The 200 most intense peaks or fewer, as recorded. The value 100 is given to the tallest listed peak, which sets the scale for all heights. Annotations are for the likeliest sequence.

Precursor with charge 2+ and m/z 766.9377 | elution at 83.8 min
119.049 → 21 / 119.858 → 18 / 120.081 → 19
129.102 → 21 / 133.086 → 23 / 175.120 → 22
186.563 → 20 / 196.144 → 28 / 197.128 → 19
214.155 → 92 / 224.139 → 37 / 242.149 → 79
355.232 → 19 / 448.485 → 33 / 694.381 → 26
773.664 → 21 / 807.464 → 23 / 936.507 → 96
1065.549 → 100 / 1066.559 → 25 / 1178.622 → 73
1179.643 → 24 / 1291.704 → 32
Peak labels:
175.120 y(1) +R
694.381 y(6)
807.464 y(7) +I
936.507 y(8) +E
1065.549 y(9) +E
1178.622 y(10) +L
1291.704 y(11) +I
242.149 b(2) +QL
355.232 b(3) +I
224.139 b(2)-H2O
214.155 a(2)
120.081 imm. F
1066.559 y(9) 13C
Interpretation: QLILEEIFTSLAR
Assignment confidence: 99%
Modified residues: none; Bond coverage: 7 of 12; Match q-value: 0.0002; Observed mass: 1531.861 Da; Stretches of unproven order: Q1-L2, F8-A12

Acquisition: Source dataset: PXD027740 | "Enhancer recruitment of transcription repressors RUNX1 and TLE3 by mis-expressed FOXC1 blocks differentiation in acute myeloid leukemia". The origin of the sample is Homo sapiens. The sample: strain: Fujioka; material: cultured cells, crosslinked nuclear lysate; clinical group: acute myeloid leukemia; treatment: FOXC1 antibody pull-down; extract: RIME immunoprecipitate. The protease used was trypsin. Note that the data were acquired on Q Exactive with HCD fragmentation.